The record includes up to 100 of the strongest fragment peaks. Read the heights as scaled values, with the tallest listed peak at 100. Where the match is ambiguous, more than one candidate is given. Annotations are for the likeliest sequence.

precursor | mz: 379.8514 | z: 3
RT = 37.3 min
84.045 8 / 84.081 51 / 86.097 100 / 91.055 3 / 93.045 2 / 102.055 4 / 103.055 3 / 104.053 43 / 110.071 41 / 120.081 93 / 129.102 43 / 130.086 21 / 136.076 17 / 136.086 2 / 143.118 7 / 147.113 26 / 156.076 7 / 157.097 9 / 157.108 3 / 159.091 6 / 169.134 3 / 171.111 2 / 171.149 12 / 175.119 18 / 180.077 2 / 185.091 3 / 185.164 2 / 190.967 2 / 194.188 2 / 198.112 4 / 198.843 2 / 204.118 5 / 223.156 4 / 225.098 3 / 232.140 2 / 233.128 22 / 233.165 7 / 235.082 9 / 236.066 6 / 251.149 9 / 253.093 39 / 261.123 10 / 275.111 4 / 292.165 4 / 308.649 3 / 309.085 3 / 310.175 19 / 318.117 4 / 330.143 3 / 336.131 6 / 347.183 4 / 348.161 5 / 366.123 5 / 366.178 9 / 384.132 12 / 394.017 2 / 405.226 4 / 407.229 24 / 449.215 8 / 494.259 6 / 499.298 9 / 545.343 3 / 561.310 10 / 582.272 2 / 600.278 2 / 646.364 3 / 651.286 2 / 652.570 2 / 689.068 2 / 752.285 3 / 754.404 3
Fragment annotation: Imm-L/I (86.097), Imm-F (120.081), Imm-K-NH3 (84.081), y1-H2O (129.102), Imm-M (104.053), Imm-H (110.071), int DH (253.093), y1 (147.113), y3 (407.229), int PY-CO (233.128), y1-NH3 (130.086), y2 (310.175), Imm-Y (136.076), b3 (384.132), int PY (261.123), int DHL (366.178), int SP-CO (157.097), int HL (251.149), y4 (494.259), b3-H2O (366.123), y3++ (204.118), y2-H2O (292.165), int HL-CO (223.156), int DH-CO (225.098), y6 (754.404), int SP (185.091)
ID: MDHLFSPYK
Assignment confidence: 99%
Modified residues: none | Molecular formula: C53H76N12O14S | Error: -0.1 ppm | Intensity explained: 76% | Bonds covered: 5 of 8 | Organism: Priestia megaterium

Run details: The sample originates from Priestia megaterium NBRC 15308 = ATCC 14581. The proteins had been digested by trypsin. For these measurements the instrument was Q Exactive.